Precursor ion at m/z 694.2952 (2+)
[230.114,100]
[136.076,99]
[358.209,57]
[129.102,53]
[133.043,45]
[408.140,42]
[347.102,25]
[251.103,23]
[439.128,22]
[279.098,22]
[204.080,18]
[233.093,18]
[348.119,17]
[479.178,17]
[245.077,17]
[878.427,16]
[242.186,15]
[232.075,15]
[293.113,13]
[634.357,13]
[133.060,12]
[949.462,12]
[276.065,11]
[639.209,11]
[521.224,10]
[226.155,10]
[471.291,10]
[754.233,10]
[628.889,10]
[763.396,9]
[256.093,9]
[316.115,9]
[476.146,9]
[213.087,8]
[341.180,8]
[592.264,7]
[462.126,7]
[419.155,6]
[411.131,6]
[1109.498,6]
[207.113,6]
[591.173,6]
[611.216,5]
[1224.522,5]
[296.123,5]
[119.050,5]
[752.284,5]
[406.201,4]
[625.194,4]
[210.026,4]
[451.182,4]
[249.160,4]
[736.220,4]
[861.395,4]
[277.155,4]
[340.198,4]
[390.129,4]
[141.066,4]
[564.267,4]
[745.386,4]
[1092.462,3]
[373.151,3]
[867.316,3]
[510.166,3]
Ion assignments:
133.060,y1 +N
230.114,y2 +P
358.209,y3 +K
471.291,y4 +I
634.357,y5 +Y
763.396,y6 +E
878.427,y7 +D
949.462,y8 +A
1109.498,y9 +C(+57.02)
1224.522,y10 +D
279.098,b2 +YD
439.128,b3 +C(+57.02)
510.166,b4 +A
625.194,b5 +D
754.233,b6 +E
213.087,y2-NH3
340.198,y3-H2O
341.180,y3-NH3
745.386,y6-H2O
861.395,y7-NH3
1092.462,y9-NH3
736.220,b6-H2O
251.103,a2
411.131,a3
204.080,C(+57.02)A-CO internal
226.155,KP internal
232.075,C(+57.02)A internal
242.186,IK internal
245.077,DE internal
249.160,YI-CO internal
276.065,DC(+57.02) internal
277.155,YI internal
293.113,EY internal
316.115,ADE internal
347.102,DC(+57.02)A internal
390.129,DEY-H2O internal
406.201,EYI internal
408.140,DEY internal
462.126,DC(+57.02)AD internal
476.146,C(+57.02)ADE internal
479.178,ADEY internal
521.224,DEYI internal
133.043,imm C(cam)
136.076,imm Y
Interpretation: YDC(+57.02)ADEYIKPN
Reliability: confident
Lower-ranked matches: none found
Chemical formula: C60H86N14O22S
Monoisotopic mass: 1386.5762 Da
Matched intensity: 80%
Bonds covered: 10 of 10
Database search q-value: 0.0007
Residues the ladder does not order: none

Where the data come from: Digestion enzyme: trypsin. Mass spectrometer Q Exactive, fragmentation HCD.